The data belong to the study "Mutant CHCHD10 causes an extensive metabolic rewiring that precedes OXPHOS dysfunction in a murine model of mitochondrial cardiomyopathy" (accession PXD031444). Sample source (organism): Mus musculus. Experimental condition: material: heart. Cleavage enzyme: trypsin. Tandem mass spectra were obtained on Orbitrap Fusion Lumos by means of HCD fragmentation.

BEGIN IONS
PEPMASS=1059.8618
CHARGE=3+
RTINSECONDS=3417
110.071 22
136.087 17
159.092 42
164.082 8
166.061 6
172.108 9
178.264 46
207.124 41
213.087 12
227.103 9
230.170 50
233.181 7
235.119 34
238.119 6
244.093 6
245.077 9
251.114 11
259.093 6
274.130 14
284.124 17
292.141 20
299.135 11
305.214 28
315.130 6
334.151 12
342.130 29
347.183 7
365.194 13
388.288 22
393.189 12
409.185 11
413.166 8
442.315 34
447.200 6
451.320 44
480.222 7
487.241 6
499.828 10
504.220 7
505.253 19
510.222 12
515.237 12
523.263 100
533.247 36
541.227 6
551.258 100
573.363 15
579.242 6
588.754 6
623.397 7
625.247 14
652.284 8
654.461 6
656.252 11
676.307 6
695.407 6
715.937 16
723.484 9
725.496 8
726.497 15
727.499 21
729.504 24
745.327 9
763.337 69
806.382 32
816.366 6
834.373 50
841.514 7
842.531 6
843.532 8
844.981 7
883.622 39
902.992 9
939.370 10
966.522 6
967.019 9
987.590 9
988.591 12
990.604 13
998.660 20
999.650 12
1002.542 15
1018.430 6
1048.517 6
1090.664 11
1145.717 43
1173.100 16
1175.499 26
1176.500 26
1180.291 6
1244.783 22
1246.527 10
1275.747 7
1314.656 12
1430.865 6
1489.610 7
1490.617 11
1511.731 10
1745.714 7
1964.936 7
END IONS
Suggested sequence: ASTGPHPDAPEDAGADEEWVFDK[+304.2071]K[+304.2071]
Assignment confidence: 0.99
Error: +2.8 ppm
Protein match: Myosin-binding protein C, cardiac-type (Mybpc3, Q3UIK0)
Protein positions: 697-720
Precursor neutral mass: 3176.564 Da
Order taken from the database: A1-H6, P7-D8, P10-D12, A15-D16
Explained peaks:
mz,ion
110.071,imm. H
159.092,imm. W
244.093,internal DAG
284.124,internal PDA
292.141,internal GPH
299.135,b4-H2O
305.214,intact tag
315.130,internal DAGA
342.130,internal PED
393.189,internal TGPH
413.166,internal DAPE
442.315,y2++
447.200,internal PHPD
451.320,y1
499.828,y3++
510.222,internal PDAPE
523.263,a6
533.247,b6-H2O
541.227,internal PEDAGA
551.258,b6
573.363,y4++
579.242,b12-H2O++
625.247,internal PDAPED
652.284,b14++
695.407,internal FDK[+304.2071]
715.937,y6++
763.337,b8
806.382,a9
816.366,b9-H2O
834.373,b9
844.981,y8++
883.622,y2
966.522,y11++
967.019,y11++ iso1
1145.717,y4
1175.499,b12
1176.500,b12 iso1
1244.783,y5
1246.527,b13
1430.865,y6
1489.610,b16
1490.617,b16 iso1